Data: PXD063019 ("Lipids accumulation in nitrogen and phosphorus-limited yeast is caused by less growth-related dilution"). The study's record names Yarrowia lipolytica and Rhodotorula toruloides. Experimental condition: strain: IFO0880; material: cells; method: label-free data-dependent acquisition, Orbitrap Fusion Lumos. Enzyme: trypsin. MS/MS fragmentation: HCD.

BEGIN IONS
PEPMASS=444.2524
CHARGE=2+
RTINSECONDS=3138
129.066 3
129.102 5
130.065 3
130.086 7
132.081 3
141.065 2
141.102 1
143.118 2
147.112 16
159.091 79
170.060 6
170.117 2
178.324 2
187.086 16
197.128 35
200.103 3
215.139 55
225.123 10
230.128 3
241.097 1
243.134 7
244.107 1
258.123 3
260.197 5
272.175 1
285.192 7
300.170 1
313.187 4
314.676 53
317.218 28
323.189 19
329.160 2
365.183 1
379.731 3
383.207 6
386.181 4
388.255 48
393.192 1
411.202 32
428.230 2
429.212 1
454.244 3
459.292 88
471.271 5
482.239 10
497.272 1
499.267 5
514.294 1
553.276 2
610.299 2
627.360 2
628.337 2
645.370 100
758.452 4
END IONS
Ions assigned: y1 +K 147.112; y2 +I 260.197; y3 +G 317.218; y4 +A 388.255; y5 +A 459.292; y6 +W 645.370; y6²⁺ 323.189; y7 +L 758.452; y7²⁺ 379.731; b2 +EL 243.134; b3 +W 429.212; y1-H2O 129.102; y1-NH3 130.086; y6-NH3²⁺ 314.676; b2-H2O 225.123; b3-H2O 411.202; b4-H2O 482.239; b5-H2O 553.276; b6-H2O 610.299; a2 215.139; internal AG 129.066; internal AAG 200.103; internal WA-CO 230.128; internal WA 258.123; internal LW-CO 272.175; internal LW 300.170; internal AAGI 313.187; internal WAA 329.160; internal WAAG 386.181; imm W 159.091
Shortlist:
1. ELWAAGIK, 99%
Error: -1.1 ppm
Share of listed intensity explained: 84%
Observed mass: 886.490 Da